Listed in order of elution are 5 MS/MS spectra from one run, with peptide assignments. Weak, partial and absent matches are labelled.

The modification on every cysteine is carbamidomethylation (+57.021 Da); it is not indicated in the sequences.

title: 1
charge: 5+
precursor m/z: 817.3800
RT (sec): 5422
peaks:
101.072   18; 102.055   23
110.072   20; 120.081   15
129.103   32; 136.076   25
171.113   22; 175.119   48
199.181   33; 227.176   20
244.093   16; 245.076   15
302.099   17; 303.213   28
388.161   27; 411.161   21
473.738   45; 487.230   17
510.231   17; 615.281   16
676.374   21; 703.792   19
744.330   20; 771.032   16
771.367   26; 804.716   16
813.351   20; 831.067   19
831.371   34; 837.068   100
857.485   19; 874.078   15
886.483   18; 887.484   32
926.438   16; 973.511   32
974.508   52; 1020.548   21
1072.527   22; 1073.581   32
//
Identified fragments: [(175.119, "y1"), (303.213, "y2"), (473.738, "y7^2"), (771.032, "y20^3"), (804.716, "y21^3"), (837.068, "y22^3"), (388.161, "b3"), (487.230, "b4"), (744.330, "b6"), (813.351, "b7-H2O"), (926.438, "b8-H2O"), (171.113, "internal-GI"), (244.093, "internal-QD"), (245.076, "internal-DE"), (302.099, "internal-DEG"), (101.072, "imm. Q"), (102.055, "imm. E"), (110.072, "imm. H"), (136.076, "imm. Y"), (771.367, "y20^3+i")]
Putative IDs:
* SYHVQESLQDEGAEPTGYSAELSSEGIRDDRNEEKR as its M+1 isotope, good, 90%
Backbone bonds with an ion: 9 of 35

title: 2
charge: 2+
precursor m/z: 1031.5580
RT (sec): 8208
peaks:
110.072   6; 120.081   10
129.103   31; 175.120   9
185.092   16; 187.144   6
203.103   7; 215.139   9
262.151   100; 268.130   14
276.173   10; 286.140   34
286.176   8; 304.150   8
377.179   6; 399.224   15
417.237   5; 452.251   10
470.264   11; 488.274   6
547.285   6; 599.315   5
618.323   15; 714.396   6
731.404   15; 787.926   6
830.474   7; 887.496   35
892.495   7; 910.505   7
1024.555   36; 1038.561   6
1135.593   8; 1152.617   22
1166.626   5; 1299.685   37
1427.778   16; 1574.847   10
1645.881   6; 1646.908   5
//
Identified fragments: [(175.120, "y1"), (262.151, "y2"), (377.179, "y3"), (547.285, "y5"), (618.323, "y6"), (731.404, "y7"), (830.474, "y8"), (887.496, "y9"), (1024.555, "y10"), (1152.617, "y11"), (1299.685, "y12"), (1427.778, "y13"), (714.396, "y13^2"), (1574.847, "y14"), (787.926, "y14^2"), (1645.881, "y15"), (203.103, "b2"), (304.150, "b3"), (417.237, "b4"), (488.274, "b5"), (910.505, "b8"), (1038.561, "b9"), (1135.593, "y11-NH3"), (185.092, "b2-H2O"), (286.140, "b3-H2O"), (399.224, "b4-H2O"), (470.264, "b5-H2O"), (892.495, "b8-H2O"), (187.144, "internal-TL-CO"), (215.139, "internal-TL"), (276.173, "internal-FK"), (286.176, "internal-TLA"), (110.072, "imm. H"), (120.081, "imm. F")]
Putative IDs:
* TTTLAFKFQHGVIAAVDSR, firm, 99%
Backbone bonds with an ion: 16 of 18

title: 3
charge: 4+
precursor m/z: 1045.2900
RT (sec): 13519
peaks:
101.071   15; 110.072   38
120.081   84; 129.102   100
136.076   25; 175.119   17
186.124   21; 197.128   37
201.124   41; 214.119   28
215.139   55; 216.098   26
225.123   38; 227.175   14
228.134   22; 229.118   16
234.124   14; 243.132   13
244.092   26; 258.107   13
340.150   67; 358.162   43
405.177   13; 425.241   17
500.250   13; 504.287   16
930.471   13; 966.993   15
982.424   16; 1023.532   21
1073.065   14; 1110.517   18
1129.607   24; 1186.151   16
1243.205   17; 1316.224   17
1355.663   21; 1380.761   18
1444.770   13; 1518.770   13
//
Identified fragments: [(500.250, "y4"), (982.424, "y8"), (1110.517, "y9"), (966.993, "y17^2"), (1023.532, "y18^2"), (1073.065, "y19^2"), (1129.607, "y20^2"), (1186.151, "y21^2"), (1316.224, "y23^2"), (1380.761, "y24^2"), (1444.770, "y25^2"), (243.132, "b2"), (358.162, "b3"), (225.123, "b2-H2O"), (340.150, "b3-H2O"), (215.139, "a2"), (186.124, "internal-VN-CO"), (201.124, "internal-LD-CO"), (214.119, "internal-VN"), (216.098, "internal-NT"), (227.175, "internal-LI"), (228.134, "internal-IN"), (229.118, "internal-LD"), (244.092, "internal-DGA"), (258.107, "internal-QE"), (405.177, "internal-FQE"), (101.071, "imm. Q"), (110.072, "imm. H"), (120.081, "imm. F")]
Putative IDs:
* ELDINTDGAVNFQEFLILVIKMGVAAHKKSHEESHKE as its M+1 isotope, fair, 70%
* ELDIN(deam)TDGAVNFQEFLILVIKMGVAAHKKSHEESHKE, speculative, 10%
* ELDINTDGAVN(deam)FQEFLILVIKMGVAAHKKSHEESHKE, speculative, 5%

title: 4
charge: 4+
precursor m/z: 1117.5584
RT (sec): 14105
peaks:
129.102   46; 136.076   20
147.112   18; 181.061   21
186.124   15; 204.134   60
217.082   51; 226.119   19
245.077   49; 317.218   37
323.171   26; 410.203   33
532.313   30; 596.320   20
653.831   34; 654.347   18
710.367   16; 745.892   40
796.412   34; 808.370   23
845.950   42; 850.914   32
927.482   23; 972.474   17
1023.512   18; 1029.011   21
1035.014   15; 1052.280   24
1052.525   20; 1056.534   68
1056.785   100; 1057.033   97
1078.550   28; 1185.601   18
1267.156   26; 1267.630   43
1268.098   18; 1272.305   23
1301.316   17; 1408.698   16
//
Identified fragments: [(147.112, "y1"), (204.134, "y2"), (317.218, "y3"), (532.313, "y6"), (1023.512, "y10"), (850.914, "y16^2"), (972.474, "y18^2"), (1029.011, "y19^2"), (1078.550, "y20^2"), (1185.601, "y22^2"), (1056.534, "y38^4"), (245.077, "b2"), (129.102, "y1-H2O"), (186.124, "y2-H2O"), (1267.630, "y12-H2O"), (217.082, "a2"), (323.171, "internal-PPQ"), (410.203, "internal-PPQS"), (136.076, "imm. Y"), (1056.785, "y38^4+i"), (1057.033, "y38^4+2i")]
Putative IDs:
* DEPPQSPWDRVKDLATVYVDVLKDSGRDYVSQFEGSALGK, good, 90%
Backbone bonds with an ion: 11 of 39

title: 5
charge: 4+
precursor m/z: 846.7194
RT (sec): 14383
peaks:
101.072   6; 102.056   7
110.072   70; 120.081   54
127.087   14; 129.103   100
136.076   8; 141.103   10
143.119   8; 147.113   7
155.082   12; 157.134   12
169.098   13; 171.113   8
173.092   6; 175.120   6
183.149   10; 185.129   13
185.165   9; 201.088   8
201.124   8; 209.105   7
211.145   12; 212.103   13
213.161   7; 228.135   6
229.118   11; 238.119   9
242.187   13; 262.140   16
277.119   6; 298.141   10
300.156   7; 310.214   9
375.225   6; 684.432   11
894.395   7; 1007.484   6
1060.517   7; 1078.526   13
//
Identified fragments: [(262.140, "y2"), (375.225, "y3"), (684.432, "y6"), (155.082, "b2"), (212.103, "b3"), (894.395, "b9"), (1007.484, "b10"), (1078.526, "b11"), (1060.517, "b11-H2O"), (127.087, "a2"), (300.156, "internal-VEA"), (310.214, "internal-PLV"), (101.072, "imm. Q"), (102.056, "imm. E"), (120.081, "imm. F")]
Putative IDs:
* GPGTSFEFALAIVEALN(deam)GKEVAAQVKAPLVLKD, tentative, 55%
* GPGTSFEFALAIVEALNGKEVAAQVKAPLVLKD as its M+1 isotope, speculative, 25%
* GPGTSFEFALAIVEALNGKEVAAQ(deam)VKAPLVLKD, speculative, 10%

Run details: Species: Homo sapiens. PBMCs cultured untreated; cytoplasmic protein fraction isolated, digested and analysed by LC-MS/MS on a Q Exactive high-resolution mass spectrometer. Experimental condition: material: peripheral blood mononuclear cells; treatment: untreated control; extract: cytoplasmic proteins; method: LC-MS/MS, Q Exactive. Fragmentation was carried out by HCD.